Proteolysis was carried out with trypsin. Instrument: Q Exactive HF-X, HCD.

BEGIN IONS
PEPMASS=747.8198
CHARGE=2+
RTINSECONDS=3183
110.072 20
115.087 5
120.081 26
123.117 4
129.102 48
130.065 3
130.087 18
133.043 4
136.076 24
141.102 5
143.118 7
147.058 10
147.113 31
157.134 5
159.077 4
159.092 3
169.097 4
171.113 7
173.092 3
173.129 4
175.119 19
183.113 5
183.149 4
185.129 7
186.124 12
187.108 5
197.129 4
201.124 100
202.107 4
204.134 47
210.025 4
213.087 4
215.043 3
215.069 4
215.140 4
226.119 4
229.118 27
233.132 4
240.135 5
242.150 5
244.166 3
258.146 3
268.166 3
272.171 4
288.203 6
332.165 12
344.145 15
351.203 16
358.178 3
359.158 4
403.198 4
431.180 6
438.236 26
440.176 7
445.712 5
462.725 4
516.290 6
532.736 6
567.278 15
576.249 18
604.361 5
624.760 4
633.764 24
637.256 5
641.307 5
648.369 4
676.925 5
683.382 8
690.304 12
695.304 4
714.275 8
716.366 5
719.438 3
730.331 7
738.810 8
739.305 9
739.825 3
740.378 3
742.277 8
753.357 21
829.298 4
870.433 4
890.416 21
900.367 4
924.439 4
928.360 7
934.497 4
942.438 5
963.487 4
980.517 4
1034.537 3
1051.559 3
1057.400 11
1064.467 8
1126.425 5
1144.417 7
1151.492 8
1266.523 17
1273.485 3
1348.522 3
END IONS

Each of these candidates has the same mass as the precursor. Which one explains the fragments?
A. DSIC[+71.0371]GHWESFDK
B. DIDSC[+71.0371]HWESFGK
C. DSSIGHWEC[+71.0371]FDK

DIDSC[+71.0371]HWESFGK (B).

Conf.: 0.90
Assigned peaks: 201.124 -> a2, 129.102 -> y1-H2O, 204.134 -> y2, 147.113 -> y1, 229.118 -> b2, 120.081 -> Imm-F, 438.236 -> y4, 633.764 -> y10++, 890.416 -> y7, 753.357 -> y6, 110.072 -> Imm-H, 130.087 -> y1-NH3, 576.249 -> y9++, 1266.523 -> y10, 351.203 -> y3, 344.145 -> b3, 567.278 -> y5, 690.304 -> y11++, 186.124 -> y2-H2O, 1057.400 -> b8, 739.305 -> parent-NH3++, 742.277 -> b6, 1064.467 -> y8, 1151.492 -> y9, 738.810 -> parent-H2O++, 928.360 -> b7, 532.736 -> y8++, 431.180 -> b4, 187.108 -> y2-NH3, 445.712 -> y7++, 1126.425 -> b9-H2O, 637.256 -> b10-H2O++, 900.367 -> a7, 624.760 -> y10-H2O++, 1273.485 -> b10-H2O, 1348.522 -> b11, 159.092 -> Imm-W